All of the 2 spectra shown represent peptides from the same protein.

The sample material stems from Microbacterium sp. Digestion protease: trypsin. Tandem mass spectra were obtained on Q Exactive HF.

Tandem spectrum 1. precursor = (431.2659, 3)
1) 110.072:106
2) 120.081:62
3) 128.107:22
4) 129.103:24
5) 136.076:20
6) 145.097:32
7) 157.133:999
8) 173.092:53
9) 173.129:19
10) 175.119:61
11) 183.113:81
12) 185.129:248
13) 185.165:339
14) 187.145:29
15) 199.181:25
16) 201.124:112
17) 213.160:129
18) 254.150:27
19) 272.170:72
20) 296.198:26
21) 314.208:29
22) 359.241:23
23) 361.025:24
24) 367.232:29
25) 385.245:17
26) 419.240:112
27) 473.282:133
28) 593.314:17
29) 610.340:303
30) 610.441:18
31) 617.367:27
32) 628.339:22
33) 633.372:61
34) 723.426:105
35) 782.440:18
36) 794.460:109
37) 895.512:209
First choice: AILVTAIHNARL
Assignment confidence: 99%
Could also be: nothing close
Fragment matches: immonium H at 110.072; internal-TA-CO at 145.097; a2 at 157.133; internal-TA at 173.092; internal-VT-CO at 173.129; internal-VT-H2O at 183.113; b2 at 185.129; internal-LV-CO at 185.165; internal-VT at 201.124; internal-LV at 213.160; internal-LVT-H2O at 296.198; internal-LVT at 314.208; y3 at 359.241; internal-LVTA at 385.245; y4 at 473.282; y5-NH3 at 593.314; y5 at 610.340; y6 at 723.426; y7 at 794.460; y8 at 895.512

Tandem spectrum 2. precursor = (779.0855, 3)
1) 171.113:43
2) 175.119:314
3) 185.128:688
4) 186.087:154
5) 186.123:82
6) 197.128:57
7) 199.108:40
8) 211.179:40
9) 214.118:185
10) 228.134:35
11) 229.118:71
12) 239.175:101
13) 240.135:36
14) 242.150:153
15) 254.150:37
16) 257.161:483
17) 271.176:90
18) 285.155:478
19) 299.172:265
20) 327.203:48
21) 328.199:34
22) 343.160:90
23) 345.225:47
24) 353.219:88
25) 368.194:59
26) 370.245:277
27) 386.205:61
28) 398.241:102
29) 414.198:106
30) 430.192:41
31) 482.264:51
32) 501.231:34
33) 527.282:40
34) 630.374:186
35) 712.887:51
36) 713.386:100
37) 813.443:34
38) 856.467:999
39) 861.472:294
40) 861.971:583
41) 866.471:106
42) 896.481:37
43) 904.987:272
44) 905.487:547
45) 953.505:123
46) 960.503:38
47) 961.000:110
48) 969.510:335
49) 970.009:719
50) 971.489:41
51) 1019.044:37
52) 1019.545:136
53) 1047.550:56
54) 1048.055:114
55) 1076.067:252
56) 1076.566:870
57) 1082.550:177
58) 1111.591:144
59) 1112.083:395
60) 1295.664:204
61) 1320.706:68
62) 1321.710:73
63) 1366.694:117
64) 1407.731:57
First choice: IAGGVESPTVSPLRDPEWVAVR
Assignment confidence: 99%
Could also be: nothing close
Fragment matches: internal-VA at 171.113; y1 at 175.119; b2 at 185.128; internal-AGG at 186.087; internal-PT at 199.108; internal-GGV at 214.118; internal-VE at 229.118; b3 at 242.150; y2-NH3 at 257.161; a4 at 271.176; internal-AGGV at 285.155; b4 at 299.172; y3-NH3 at 328.199; internal-GGVE at 343.160; y3 at 345.225; a5 at 370.245; b5 at 398.241; internal-PTVSP at 482.264; b6 at 527.282; y5 at 630.374; y12 2+ at 712.887; y7 at 856.467; y15 2+ at 861.472; y15 2+ isotope at 861.971; y16-NH3 2+ at 896.481; y16 2+ at 904.987; y16 2+ isotope at 905.487; y17-H2O 2+ at 960.503; y17-NH3 2+ at 961.000; y17 2+ at 969.510; y17 2+ isotope at 970.009; y8 at 971.489; y18 2+ at 1019.044; y19 2+ at 1047.550; y19 2+ isotope at 1048.055; y20 2+ at 1076.067; y21 2+ at 1111.591; y11-NH3 at 1320.706; y11-NH3 isotope at 1321.710; y12-NH3 at 1407.731

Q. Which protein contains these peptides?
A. ATP phosphoribosyltransferase (hisG, A0AAJ5VED9, Microbacterium maritypicum).

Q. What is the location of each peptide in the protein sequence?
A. IAGGVESPTVSPLRDPEWVAVR (226-247), AILVTAIHNARL (269-280).

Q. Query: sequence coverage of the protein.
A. Coverage by residue: 34 of 280 (12%).